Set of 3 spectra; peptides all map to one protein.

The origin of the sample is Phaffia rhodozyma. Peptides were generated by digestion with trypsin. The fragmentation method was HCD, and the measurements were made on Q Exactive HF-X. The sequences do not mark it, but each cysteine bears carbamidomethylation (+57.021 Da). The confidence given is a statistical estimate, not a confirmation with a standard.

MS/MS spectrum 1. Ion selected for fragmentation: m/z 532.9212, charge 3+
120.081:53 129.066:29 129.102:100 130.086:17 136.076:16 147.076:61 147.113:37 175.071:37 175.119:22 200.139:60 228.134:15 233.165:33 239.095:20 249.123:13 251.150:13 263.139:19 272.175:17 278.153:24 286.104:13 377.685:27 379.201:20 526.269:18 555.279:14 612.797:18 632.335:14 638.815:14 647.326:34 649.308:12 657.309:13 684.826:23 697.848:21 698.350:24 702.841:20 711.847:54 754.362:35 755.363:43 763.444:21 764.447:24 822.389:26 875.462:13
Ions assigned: 147.113 = y1, 278.153 = y2, 379.201 = y3, 526.269 = y4, 657.309 = y5, 754.362 = y6, 377.685 = y6++, 647.326 = y11++, 711.847 = y12++, 755.363 = y13++, 175.071 = b2, 129.102 = y1-H2O, 130.086 = y1-NH3, 638.815 = y11-NH3++, 702.841 = y12-H2O++, 286.104 = b3-H2O, 147.076 = a2, 249.123 = internal-FT, 120.081 = F immonium
Rank 1: SSEQRPGTPMFTMK
Certainty: 99%
Next best: none in contention

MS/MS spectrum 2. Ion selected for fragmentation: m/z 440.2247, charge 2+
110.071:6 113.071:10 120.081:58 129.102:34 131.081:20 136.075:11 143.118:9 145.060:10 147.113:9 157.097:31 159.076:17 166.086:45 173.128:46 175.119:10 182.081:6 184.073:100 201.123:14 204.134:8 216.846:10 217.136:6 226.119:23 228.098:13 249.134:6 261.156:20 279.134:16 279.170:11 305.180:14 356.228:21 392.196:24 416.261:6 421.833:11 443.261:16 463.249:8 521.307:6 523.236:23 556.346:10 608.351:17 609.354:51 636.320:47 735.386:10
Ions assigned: 147.113 = y1, 204.134 = y2, 261.156 = y3, 392.196 = y4, 523.236 = y5, 636.320 = y6, 735.386 = y7, 145.060 = b1, 129.102 = y1-H2O, 226.119 = b2-H2O
Rank 1: [Carbamyl]-TVLMMGGK
Certainty: 90%
Next best: none in contention

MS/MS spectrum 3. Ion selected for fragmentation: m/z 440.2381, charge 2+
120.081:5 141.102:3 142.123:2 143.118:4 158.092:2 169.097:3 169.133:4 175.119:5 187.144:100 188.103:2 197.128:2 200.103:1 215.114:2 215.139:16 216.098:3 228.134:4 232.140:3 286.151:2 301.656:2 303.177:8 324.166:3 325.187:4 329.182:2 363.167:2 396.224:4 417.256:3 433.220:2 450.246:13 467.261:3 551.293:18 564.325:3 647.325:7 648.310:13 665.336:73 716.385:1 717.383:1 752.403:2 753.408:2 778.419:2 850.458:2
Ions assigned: 175.119 = y1, 232.140 = y2, 303.177 = y3, 450.246 = y4, 551.293 = y5, 665.336 = y6, 778.419 = y7, 215.139 = b2, 329.182 = b3, 158.092 = y1-NH3, 215.114 = y2-NH3, 286.151 = y3-NH3, 433.220 = y4-NH3, 647.325 = y6-H2O, 648.310 = y6-NH3, 324.166 = y6-H2O++, 197.128 = b2-H2O, 187.144 = a2, 188.103 = internal-NT-CO, 216.098 = internal-NT, 228.134 = internal-LN, 363.167 = internal-NTF, 120.081 = F immonium
Rank 1: TLNTFAGR
Certainty: 99%
Next best: none in contention

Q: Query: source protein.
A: Elongation factor 2 (A0A0F7SHF5).

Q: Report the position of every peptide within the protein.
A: TLNTFAGR (213-220), TVLMMGGK (426-433), SSEQRPGTPMFTMK (748-761).

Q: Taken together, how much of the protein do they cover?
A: A total of 30 of 834 residues (4%).